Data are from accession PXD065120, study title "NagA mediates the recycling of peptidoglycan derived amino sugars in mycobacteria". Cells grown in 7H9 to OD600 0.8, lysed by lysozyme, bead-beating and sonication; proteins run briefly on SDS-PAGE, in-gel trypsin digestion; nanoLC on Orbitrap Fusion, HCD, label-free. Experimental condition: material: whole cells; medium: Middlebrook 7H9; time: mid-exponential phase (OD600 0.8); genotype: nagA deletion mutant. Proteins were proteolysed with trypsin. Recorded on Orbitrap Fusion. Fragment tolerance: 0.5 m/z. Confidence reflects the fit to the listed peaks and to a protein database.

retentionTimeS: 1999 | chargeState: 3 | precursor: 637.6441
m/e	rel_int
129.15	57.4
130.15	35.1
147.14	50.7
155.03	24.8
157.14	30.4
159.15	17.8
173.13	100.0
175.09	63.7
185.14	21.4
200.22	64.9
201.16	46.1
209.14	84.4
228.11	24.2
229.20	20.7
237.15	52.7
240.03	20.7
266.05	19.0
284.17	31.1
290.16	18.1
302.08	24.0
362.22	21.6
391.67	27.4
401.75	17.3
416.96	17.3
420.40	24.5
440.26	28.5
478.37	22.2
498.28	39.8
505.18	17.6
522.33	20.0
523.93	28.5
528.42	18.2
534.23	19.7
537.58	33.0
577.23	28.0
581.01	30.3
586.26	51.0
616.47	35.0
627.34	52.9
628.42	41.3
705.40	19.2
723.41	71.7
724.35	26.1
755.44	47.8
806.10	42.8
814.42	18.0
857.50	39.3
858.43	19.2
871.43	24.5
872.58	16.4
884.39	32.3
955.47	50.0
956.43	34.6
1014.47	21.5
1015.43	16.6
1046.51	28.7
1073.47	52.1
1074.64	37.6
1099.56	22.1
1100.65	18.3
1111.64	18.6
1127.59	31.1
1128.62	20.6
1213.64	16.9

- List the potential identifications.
  - HVM(ox)SDITGVAEKEWHR: near certain

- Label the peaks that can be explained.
  y1-H2O (157.14) | W immonium (159.15) | y1 (175.09) | a2 (209.14) | b2 (237.15) | b8-H2O++ (420.40) | y7++ (478.37) | y3 (498.28) | b14+++ (534.23) | b5 (586.26) | y4 (627.34) | y5 (755.44) | b8 (857.50) | b8 isotope (858.43) | y6 (884.39) | y7 (955.47) | y9 (1111.64)